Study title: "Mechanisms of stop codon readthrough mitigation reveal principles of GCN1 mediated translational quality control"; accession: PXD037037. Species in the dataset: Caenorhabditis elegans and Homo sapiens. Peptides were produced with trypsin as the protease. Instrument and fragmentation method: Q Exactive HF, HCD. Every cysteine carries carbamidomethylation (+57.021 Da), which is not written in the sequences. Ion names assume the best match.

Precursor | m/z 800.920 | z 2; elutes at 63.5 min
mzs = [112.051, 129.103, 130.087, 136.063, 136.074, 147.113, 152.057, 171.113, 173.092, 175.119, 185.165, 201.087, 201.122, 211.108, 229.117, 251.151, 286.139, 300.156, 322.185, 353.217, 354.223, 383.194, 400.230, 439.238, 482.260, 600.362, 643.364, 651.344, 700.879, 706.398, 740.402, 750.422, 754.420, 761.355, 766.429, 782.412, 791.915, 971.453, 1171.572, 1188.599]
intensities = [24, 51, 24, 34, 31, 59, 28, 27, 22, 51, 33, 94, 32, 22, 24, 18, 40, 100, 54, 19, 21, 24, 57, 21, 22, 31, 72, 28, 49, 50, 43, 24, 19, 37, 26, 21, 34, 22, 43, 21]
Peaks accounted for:
175.119	y1
400.230	y3
643.364	y5
1188.599	y10
651.344	y11^2
700.879	y12^2
201.087	b2
300.156	b3
971.453	y8-NH3
1171.572	y10-NH3
482.260	b5-H2O
173.092	a2
791.915	parent-H2O^2
201.122	internal IS
211.108	internal EV-H2O
229.117	internal EV
Potential peptides: {"AEVISLTEDSRPQR": 0.90}
Modified residues: none; Monoisotopic mass: 1599.8216 Da; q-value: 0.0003; Organism: Caenorhabditis elegans; Order not fixed by the main ion series: A1-E2, S5-D9, S10-R11, P12-Q13